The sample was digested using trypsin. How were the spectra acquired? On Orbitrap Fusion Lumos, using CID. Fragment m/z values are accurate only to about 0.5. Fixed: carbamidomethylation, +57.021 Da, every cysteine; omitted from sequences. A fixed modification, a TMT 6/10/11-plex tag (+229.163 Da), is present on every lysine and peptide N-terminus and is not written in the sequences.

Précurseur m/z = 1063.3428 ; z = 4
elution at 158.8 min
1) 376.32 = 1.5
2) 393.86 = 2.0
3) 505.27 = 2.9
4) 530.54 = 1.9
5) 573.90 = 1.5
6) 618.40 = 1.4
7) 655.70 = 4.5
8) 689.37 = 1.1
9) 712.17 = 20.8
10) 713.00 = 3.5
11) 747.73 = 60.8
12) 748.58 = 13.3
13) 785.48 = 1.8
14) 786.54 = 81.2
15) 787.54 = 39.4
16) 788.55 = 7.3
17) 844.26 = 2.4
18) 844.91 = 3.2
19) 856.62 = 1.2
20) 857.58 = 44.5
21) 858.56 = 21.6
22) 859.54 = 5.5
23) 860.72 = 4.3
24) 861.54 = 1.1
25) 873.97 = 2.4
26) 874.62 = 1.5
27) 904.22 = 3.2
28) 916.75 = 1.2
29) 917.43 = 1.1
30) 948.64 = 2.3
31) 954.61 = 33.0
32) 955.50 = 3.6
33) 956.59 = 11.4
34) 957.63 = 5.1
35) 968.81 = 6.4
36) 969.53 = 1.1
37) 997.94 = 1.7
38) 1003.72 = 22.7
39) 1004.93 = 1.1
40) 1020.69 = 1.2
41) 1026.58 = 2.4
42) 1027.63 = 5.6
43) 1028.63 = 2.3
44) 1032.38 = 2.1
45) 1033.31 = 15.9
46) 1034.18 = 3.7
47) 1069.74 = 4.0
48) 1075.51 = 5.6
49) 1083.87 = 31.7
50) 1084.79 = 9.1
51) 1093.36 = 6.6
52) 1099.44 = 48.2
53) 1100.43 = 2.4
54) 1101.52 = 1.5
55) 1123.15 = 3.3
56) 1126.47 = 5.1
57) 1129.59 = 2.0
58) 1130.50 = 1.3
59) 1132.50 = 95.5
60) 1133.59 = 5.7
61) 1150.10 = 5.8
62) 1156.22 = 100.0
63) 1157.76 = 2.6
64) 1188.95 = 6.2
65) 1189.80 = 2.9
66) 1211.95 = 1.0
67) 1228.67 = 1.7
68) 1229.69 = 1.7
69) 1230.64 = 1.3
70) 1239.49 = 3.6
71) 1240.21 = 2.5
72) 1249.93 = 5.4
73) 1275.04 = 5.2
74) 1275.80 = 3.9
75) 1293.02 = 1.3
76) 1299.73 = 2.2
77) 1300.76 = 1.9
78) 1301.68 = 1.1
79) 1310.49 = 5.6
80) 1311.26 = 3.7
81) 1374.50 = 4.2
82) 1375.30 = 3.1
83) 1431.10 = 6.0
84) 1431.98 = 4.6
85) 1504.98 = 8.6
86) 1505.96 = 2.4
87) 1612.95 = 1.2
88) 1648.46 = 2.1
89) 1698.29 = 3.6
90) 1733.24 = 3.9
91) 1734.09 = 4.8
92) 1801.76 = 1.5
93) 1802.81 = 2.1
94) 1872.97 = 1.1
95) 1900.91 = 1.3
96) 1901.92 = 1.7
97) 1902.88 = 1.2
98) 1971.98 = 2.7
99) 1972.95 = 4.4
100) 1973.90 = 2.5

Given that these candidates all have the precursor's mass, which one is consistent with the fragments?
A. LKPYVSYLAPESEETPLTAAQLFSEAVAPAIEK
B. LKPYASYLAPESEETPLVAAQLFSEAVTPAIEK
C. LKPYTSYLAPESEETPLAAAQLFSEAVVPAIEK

Choice A, LKPYVSYLAPESEETPLTAAQLFSEAVAPAIEK. b and y ions that find a matching peak: 30 for A, 10 for B and 17 for C.

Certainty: 99%
Marked peaks:
- y2, 505.27
- b8²⁺, 712.17
- b9²⁺, 747.73
- y5, 786.54
- y5 13C, 787.54
- y6, 857.58
- y6 13C, 858.56
- b12²⁺, 904.22
- y7, 956.59
- y7 13C, 957.63
- b13²⁺, 968.81
- y8, 1027.63
- y8 13C, 1028.63
- b14²⁺, 1033.31
- b15²⁺, 1083.87
- b16-H2O²⁺, 1123.15
- b16²⁺, 1132.50
- b17²⁺, 1188.95
- b18²⁺, 1239.49
- b19²⁺, 1275.04
- b20²⁺, 1310.49
- b21²⁺, 1374.50
- b22²⁺, 1431.10
- b28²⁺, 1733.24